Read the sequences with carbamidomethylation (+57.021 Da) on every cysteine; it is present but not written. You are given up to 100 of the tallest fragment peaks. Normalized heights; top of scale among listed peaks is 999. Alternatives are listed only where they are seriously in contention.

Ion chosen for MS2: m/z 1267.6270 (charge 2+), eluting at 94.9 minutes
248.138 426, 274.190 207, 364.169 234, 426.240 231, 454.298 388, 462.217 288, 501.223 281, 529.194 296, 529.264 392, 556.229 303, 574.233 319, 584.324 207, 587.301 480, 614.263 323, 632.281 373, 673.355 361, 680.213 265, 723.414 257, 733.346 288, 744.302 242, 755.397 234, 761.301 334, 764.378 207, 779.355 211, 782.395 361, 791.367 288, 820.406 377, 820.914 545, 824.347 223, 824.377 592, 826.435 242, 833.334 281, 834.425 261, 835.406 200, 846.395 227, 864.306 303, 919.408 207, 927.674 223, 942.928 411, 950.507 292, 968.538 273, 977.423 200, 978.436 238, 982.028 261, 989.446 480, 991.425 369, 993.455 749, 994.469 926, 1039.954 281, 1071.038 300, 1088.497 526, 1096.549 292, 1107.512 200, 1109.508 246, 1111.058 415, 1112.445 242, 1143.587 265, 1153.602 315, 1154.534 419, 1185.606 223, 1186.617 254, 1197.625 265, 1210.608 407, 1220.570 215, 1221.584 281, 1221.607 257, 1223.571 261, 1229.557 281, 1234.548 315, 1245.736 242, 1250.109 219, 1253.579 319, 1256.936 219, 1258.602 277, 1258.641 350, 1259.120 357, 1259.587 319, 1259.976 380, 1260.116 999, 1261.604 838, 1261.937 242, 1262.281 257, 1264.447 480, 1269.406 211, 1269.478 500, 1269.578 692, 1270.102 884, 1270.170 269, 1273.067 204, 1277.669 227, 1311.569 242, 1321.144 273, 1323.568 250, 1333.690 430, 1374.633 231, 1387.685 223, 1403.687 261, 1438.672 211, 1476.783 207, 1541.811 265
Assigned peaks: 274.19 y2 | 556.23 b5-H2O | 574.23 b5 | 824.38 b7 | 993.46 y8 | 1088.50 b9 | 1107.51 y9 | 1143.59 y19-H2O 2+ | 1220.57 y10 | 1258.60 prec-H2O 2+ | 1259.12 prec-NH3 2+ | 1333.69 y11 | 1541.81 b13
Peptide candidates:
#1 DDELTHLYTLILNPDNTYEVR (strong, 90%)
Molecular formula: C112H172N28O39
Precursor mass error: +2.3 ppm
Cleavages seen: 8 of 20
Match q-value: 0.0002
Residues whose order the peaks leave open: D1-T5, H6-L7, Y8-T9, P14-E19, V20-R21

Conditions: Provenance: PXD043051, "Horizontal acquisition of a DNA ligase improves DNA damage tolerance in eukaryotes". The material is from Adineta vaga. Sample details: material: whole animal soluble protein extract. Proteins were digested with trypsin. The experiment used timsTOF Pro as its mass spectrometer.